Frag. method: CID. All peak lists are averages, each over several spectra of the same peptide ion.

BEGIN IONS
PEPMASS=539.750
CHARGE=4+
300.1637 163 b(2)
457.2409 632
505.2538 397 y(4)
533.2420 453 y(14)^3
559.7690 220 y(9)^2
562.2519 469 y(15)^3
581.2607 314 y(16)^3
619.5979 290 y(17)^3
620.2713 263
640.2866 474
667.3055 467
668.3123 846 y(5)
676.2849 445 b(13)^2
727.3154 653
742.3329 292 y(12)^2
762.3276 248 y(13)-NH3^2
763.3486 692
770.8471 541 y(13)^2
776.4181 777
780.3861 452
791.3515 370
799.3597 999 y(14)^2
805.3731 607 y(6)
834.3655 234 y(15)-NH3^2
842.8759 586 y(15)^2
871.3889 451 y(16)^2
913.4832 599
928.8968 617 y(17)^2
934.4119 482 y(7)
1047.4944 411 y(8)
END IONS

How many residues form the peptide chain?
Residues: 19.

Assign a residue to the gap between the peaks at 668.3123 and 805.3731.
The step is 137.0608; histidine (H) has residue mass 137.0589 and matches it.

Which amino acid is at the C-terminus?
K = lysine.

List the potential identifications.
LWDGSGGNNHAIEHYEQTK
ID confidence: confident, 99%
Alternative assignments: none close